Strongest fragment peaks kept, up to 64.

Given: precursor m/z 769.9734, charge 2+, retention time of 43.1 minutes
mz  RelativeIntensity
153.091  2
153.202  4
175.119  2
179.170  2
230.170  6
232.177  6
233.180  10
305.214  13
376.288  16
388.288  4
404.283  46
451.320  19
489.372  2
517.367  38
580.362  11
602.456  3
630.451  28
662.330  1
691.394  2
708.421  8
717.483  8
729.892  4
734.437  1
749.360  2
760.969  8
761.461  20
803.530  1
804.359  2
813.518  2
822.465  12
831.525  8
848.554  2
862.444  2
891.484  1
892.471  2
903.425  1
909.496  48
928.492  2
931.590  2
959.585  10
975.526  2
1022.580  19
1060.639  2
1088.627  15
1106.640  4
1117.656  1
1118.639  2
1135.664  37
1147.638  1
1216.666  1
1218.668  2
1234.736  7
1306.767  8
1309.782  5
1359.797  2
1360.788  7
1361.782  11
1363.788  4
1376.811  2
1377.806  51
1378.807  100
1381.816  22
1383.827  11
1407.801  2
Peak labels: y1+ +K(tmtpro) 451.320 | y2+ +E 580.362 | y3+ +Q 708.421 | y4+ +N 822.465 | y5+ +S 909.496 | y6+ +I 1022.580 | y7+ +L 1135.664 | b1+ +(tmtpro)-V 404.283 | b2+ +L 517.367 | b3+ +I 630.451 | b4+ +S 717.483 | b5+ +N 831.525 | b6+ +Q 959.585 | b7+ +E 1088.627 | y3-NH3+ 691.394 | y5-H2O+ 891.484 | y5-NH3+ 892.471 | y7-H2O+ 1117.656 | y7-NH3+ 1118.639 | b5-H2O+ 813.518 | a1+ 376.288 | a2+ 489.372 | a3+ 602.456 | a5+ 803.530 | a6+ 931.590 | a7+ 1060.639 | prec-H2O++ 760.969 | prec-NH3++ 761.461 | tag ion 305.214
Peptide call: (tmtpro)-VLISNQEK(tmtpro), 0.99
Molecular formula: C56[13C]14H121N13[15N]4O20
Intensity explained: 57%
Cleavages seen: 7 of 7
Source protein: Importin-7 (Ipo7, Q9EPL8)
Location: 523-530
Taxon: Mus musculus
Neutral mass: 1537.932 Da

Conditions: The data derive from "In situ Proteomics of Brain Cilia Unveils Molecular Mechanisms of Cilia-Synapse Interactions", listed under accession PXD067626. The biological source of the sample is Mus musculus. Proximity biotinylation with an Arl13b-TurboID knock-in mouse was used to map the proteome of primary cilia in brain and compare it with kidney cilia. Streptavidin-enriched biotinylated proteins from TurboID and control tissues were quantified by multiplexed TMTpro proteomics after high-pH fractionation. The protease here was trypsin. Fragmentation: HCD.